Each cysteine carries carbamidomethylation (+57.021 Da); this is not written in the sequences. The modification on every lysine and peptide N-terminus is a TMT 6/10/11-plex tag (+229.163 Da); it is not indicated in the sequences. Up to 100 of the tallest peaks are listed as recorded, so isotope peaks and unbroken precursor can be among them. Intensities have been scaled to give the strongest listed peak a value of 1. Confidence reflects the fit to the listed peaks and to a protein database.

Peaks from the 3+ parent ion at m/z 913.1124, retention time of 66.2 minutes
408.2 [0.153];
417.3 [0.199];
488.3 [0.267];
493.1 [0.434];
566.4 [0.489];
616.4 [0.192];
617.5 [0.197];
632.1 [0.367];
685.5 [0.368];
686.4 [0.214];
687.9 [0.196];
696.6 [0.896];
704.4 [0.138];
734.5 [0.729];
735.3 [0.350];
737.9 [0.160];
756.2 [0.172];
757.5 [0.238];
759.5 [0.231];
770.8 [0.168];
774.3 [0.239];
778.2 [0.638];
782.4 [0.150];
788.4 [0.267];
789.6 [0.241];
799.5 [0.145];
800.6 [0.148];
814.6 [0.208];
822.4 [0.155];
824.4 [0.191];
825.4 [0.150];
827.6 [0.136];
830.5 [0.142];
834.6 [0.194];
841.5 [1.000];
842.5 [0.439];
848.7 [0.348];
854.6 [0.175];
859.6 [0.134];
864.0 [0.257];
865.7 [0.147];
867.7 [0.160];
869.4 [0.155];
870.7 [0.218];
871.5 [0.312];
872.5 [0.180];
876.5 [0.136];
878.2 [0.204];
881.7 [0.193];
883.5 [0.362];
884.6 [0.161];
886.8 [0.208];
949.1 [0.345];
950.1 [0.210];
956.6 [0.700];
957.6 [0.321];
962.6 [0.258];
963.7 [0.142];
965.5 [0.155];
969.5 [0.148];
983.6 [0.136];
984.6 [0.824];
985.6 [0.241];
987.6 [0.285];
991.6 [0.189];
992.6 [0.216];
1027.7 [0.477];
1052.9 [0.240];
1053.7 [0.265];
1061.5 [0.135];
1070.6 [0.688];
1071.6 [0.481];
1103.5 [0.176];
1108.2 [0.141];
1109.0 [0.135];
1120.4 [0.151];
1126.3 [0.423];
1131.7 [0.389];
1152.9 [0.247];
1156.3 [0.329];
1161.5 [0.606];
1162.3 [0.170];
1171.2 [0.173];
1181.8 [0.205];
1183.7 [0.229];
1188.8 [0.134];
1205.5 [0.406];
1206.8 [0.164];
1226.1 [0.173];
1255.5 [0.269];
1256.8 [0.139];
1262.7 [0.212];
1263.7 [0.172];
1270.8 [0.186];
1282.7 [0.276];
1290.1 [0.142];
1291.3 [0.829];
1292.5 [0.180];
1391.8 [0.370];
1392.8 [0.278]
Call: GDINGANIFMEYINDPQQAQNR [99%]
Modifications: only the fixed ones; Monoisotopic mass: 2736.3129 Da; Error: +0.9 ppm; Explained intensity: 39%; Bonds covered: 14 of 21; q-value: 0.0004; Taxon: Pelagomonas calceolata; Measured neutral mass: 2736.315 Da; Order not shown by the fragments: D2-A6, P16-Q17, Q20-R22
Fragment annotation: y7 = 841.5, b11^2 = 696.6, b8 = 984.6, y8 = 956.6, y9 = 1070.6, b12^2 = 778.2, b19^2 = 1161.5, y9 M+1 = 1071.6, y7 M+1 = 842.5, b9 = 1131.7, b11 = 1391.8, b15^2 = 949.1, y8 M+1 = 957.6, b7 = 871.5, b11 M+1 = 1392.8, y4 = 488.3, b8 M+1 = 985.6, b6 = 757.5, y10 = 1183.7, b10 = 1262.7, y3 = 417.3, b13^2 = 834.6, y5 = 616.4, b7 M+1 = 872.5, y21^2 = 1226.1, b10 M+1 = 1263.7, b17^2 = 1061.5

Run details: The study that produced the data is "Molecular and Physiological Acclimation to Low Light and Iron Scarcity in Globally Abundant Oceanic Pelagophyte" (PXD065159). organism=Pelagomonas calceolata. Sample details: strain: CCMP1756; material: cells; medium: Aquil synthetic seawater; mixed conditions: iron replete, deplete and resupply at high and low light, day and night, plus pooled reference; fraction: 9. The proteins underwent trypsin digestion. Spectra were recorded on LTQ Orbitrap Velos using CID fragmentation. Fragment m/z values are accurate only to about 0.5.